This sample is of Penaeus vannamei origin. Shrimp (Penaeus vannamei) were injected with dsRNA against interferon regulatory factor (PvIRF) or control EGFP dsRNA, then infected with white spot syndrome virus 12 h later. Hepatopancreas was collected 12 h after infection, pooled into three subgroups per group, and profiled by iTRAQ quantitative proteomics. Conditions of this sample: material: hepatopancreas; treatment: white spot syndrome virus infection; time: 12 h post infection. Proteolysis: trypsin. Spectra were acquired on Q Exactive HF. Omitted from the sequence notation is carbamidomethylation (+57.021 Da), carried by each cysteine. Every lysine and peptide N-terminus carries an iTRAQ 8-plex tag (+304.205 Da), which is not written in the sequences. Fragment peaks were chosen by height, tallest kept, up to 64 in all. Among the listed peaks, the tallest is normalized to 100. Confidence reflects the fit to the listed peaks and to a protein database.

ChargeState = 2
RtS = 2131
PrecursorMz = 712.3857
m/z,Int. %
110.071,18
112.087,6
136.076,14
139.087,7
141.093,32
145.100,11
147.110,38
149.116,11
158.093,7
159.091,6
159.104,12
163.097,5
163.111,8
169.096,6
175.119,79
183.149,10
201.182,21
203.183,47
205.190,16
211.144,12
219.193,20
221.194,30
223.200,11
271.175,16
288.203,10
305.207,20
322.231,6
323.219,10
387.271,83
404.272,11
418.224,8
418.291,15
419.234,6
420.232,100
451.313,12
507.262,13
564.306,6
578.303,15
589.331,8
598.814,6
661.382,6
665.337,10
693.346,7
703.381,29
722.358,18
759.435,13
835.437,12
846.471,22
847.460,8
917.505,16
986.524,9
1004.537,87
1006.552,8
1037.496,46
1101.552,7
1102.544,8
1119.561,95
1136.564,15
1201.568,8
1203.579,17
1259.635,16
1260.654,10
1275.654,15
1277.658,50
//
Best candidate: DSASGISDVLR (99%)
Molecular formula: C52[13C]7H102N17[15N]O22
Precursor error: -3.7 ppm
Bonds covered: 9 of 10
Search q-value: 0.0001
Residues whose order the peaks leave open: S7-D8
Peak assignments:
imm. R-NH3 112.09
y1-NH3 158.09
y1 175.12
y2-NH3 271.18
y2 288.20
y3 387.27
b1 420.23
b2 507.26
b3 578.30
y5 589.33
b4 665.34
precursor-H2O 2+ 703.38
b5 722.36
y7 759.44
b6 835.44
y8 846.47
y9 917.51
y10-H2O 986.52
y10 1004.54
b8 1037.50
b9 1136.56